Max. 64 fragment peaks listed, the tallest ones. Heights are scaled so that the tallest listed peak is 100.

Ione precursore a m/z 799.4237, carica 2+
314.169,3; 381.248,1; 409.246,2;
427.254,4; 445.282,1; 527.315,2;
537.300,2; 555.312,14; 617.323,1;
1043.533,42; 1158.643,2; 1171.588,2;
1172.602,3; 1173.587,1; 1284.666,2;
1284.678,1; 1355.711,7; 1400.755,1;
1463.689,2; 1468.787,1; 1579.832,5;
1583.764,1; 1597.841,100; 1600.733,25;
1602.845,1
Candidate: ELALQPK(+86.04)DDIVDR, 0.90
Molecular formula: C69H116N18O25
Explained intensity: 80%
Bond coverage: 6 of 12
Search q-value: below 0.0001
From protein: Glycine--tRNA ligase (Gars1, Q9CZD3)
Neutral mass: 1596.833 Da
Order not shown by the fragments: P6-D8, D9-R13
Explained peaks: 617.323 is y5 | 1043.533 is y8 | 1171.588 is y9 | 1284.678 is y10 | 1355.711 is y11 | 1468.787 is y12 | 314.169 is b3 | 427.254 is b4 | 555.312 is b5 | 409.246 is b4-H2O | 537.300 is b5-H2O | 527.315 is a5 | 1597.841 is precursor

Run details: Organism(s): Mus musculus. Sample details: material: kidney. For digestion, trypsin was used. Data were collected on timsTOF Pro. Note that fragments of known charge are reported as if singly charged.